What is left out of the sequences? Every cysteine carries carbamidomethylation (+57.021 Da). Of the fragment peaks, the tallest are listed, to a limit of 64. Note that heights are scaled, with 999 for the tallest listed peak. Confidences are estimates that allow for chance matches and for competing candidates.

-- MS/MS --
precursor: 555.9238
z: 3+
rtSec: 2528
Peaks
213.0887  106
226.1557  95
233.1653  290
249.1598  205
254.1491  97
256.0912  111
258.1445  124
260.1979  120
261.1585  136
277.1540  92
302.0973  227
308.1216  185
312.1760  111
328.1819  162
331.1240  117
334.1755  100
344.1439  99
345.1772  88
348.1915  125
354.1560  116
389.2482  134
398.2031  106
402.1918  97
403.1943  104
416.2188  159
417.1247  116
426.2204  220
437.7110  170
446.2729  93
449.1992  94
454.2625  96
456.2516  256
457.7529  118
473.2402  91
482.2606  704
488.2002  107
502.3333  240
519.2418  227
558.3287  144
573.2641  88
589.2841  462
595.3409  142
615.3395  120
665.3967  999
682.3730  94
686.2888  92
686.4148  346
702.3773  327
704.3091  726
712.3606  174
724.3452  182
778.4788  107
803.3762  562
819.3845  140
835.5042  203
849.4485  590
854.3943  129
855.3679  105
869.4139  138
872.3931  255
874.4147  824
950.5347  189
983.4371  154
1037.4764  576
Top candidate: DGEDVIYAVDYNHR, probability 99%
Calculated monoisotopic mass: 1664.7431 Da
Matched intensity: 35%
Bond coverage: 9 of 13
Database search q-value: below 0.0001
Neutral mass: 1664.750 Da
Peak annotations: 302.0973 is b3; 312.1760 is y2; 334.1755 is internal YAV; 344.1439 is y5-NH3++; 348.1915 is internal IYA; 402.1918 is y6++; 417.1247 is b4; 426.2204 is y3; 437.7110 is y7++; 449.1992 is internal YAVD; 519.2418 is y8++; 589.2841 is y4; 704.3091 is y5; 803.3762 is y6; 874.4147 is y7; 1037.4764 is y8

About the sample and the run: Species: Arabidopsis thaliana. The sample: extract: IgG bead affinity purification, in-gel tryptic digest. Proteins were digested with trypsin. For these measurements the instrument was maXis.